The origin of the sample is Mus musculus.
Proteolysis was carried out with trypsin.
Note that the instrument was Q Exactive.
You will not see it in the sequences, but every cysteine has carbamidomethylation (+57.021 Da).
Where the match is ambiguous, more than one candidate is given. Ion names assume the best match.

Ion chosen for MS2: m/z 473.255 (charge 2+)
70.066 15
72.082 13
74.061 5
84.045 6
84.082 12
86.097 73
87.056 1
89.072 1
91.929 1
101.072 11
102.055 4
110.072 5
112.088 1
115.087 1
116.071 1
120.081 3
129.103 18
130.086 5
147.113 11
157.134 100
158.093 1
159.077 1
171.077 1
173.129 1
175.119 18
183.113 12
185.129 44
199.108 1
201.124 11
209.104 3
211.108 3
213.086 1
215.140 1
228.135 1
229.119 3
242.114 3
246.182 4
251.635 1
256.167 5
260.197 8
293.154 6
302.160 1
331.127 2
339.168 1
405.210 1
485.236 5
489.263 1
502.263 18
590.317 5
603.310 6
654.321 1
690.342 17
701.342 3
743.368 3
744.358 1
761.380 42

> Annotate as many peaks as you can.
175.119 is y1, 405.210 is y3, 502.263 is y4, 251.635 is y4(2+), 603.310 is y5, 302.160 is y5(2+), 690.342 is y6, 761.380 is y7, 185.129 is b2, 256.167 is b3, 158.093 is y1-NH3, 485.236 is y4-NH3, 293.154 is y5-H2O(2+), 743.368 is y7-H2O, 744.358 is y7-NH3, 157.134 is a2, 159.077 is internal AS, 199.108 is internal TP, 70.066 is imm P, 74.061 is imm T, 84.045 is imm E-H2O, 86.097 is imm L/I, 102.055 is imm E, 112.088 is imm R-NH3

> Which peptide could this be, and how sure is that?
AIASTPTER
Probability correct: 0.99
Close rivals: nothing close

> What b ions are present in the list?
b2 and b3.